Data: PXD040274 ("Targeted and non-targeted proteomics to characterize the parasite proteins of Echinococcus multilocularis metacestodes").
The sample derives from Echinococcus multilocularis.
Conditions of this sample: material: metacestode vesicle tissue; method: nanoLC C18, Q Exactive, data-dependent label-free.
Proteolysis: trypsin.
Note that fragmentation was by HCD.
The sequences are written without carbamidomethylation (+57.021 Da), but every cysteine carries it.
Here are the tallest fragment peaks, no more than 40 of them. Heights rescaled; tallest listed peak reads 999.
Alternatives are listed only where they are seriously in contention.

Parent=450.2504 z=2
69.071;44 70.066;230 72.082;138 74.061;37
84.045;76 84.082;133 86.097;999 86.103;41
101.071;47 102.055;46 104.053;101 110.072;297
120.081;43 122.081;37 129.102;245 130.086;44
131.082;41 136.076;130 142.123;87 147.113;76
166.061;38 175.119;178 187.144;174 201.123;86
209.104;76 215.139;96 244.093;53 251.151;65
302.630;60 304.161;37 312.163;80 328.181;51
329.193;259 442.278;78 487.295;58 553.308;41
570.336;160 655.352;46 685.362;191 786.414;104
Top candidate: ITDQLPGR
Reliability: 99%
Mods: none
Share of listed intensity explained: 57%
Backbone bonds with an ion: 6 of 7
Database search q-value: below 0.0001
From protein: Rabb and c (EmuJ_000173300, A0A087W0D6)
Position in protein: 252-259
Observed mass: 898.486 Da
Residues whose order the peaks leave open: P6-G7
Assigned peaks:
immonium P 70.066
immonium T 74.061
immonium Q-NH3 84.045
immonium L/I 86.097
immonium Q 101.071
y1 175.119
a2 187.144
b2 215.139
internal DQ 244.093
y3-NH3 312.163
y3 329.193
y4 442.278
y5 570.336
y6 685.362
y7 786.414